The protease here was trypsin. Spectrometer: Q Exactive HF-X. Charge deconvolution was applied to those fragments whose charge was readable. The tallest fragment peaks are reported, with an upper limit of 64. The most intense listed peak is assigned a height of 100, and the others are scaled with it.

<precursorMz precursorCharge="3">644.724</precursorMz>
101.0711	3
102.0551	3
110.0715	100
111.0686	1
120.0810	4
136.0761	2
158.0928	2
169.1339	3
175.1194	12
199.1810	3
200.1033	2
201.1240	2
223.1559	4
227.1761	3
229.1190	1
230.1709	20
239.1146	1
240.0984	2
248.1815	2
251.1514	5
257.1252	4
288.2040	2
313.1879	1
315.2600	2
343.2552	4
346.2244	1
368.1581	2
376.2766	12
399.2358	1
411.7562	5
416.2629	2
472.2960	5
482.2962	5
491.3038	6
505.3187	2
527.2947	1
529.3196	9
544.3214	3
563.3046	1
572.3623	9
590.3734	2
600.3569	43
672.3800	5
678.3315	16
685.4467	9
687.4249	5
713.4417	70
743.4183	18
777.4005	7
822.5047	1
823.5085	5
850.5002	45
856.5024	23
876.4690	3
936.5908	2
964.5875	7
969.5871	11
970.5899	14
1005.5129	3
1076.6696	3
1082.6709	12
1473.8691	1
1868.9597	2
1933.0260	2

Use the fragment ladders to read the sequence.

The precursor, m/z 644.724 with charge state 3+, has neutral mass 1931.150 Da.

Series: y; read from: C-terminus; start: water plus a proton (19.018):
y1 175.1194: +156.1016 = R
y2 288.2040: +113.0846 = L/I
y3 416.2629: +128.0589 = Q
y4 544.3214: +128.0585 = Q
y5 672.3800: +128.0586 = Q
y6 743.4183: +71.0383 = A
y7 856.5024: +113.0841 = L/I
y8 969.5871: +113.0847 = L/I
y9 1082.6709: +113.0838 = L/I
Interval from the last y ion to the full peptide (MH+): 849.49 = an unresolved gap

Take a proton (1.007) as the start and read the b series from the N-terminus:
b1 343.2552: +342.2479 = L/I with the terminal +229.16
b2 472.2960: +129.0408 = E
b3 529.3196: +57.0236 = G
b4 600.3569: +71.0373 = A
b5 713.4417: +113.0848 = L/I
b6 850.5002: +137.0585 = H
b8 1076.6696: +226.1694 = possibly L/I + L/I

Peptide match (tmt)-LEGALHLLLAQQQLR; calc. mass 1931.152 Da. The mass differences alone cannot distinguish L from I.

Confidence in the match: 99%
Annotation:
imm. Q: 101.0711
imm. E: 102.0551
imm. H: 110.0715
y1-17: 158.0928
y1: 175.1194
internal LL-28: 199.1810
internal AQ: 200.1033
internal LH-28: 223.1559
internal LL: 227.1761
tag ion: 230.1709
internal LH: 251.1514
internal QQ: 257.1252
y2: 288.2040
internal LAQ: 313.1879
a1: 315.2600
b1: 343.2552
y3-17: 399.2358
y3: 416.2629
b2: 472.2960
b7^2: 482.2962
y4-17: 527.2947
b3: 529.3196
y4: 544.3214
a4: 572.3623
b4: 600.3569
y5: 672.3800
a5: 685.4467
b5: 713.4417
y6: 743.4183
a6: 822.5047
b6: 850.5002
y7: 856.5024
y8: 969.5871
b8: 1076.6696
y9: 1082.6709